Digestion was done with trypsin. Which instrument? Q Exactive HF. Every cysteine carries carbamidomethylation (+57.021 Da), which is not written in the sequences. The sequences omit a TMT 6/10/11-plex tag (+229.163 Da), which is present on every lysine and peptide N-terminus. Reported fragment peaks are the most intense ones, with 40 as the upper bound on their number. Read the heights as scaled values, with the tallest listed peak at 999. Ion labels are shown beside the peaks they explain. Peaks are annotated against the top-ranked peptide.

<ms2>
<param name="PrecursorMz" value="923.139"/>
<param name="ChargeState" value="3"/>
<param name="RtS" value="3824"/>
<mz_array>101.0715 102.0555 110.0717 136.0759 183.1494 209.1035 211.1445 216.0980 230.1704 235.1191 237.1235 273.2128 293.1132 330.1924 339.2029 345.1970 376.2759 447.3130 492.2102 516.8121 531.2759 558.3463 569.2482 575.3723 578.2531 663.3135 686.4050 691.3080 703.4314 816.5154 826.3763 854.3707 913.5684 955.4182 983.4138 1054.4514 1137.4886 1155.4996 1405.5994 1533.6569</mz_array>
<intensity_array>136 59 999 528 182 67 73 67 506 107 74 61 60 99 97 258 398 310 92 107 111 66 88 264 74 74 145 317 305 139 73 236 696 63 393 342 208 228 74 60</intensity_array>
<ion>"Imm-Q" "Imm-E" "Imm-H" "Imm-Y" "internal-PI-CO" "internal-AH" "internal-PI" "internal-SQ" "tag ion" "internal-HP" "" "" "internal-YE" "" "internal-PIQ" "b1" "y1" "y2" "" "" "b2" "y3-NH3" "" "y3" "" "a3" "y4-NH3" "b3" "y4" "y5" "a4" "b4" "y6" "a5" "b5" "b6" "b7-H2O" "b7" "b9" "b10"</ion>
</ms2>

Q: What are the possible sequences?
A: DWCYEATYSQLAHPIQQAK
Estimated confidence: 0.99

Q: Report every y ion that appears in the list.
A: y1, y2, y3, y4, y5 and y6.

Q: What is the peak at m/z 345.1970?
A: The annotation at m/z 345.1970 is b1, which stands for the first residue (D), charge 1+.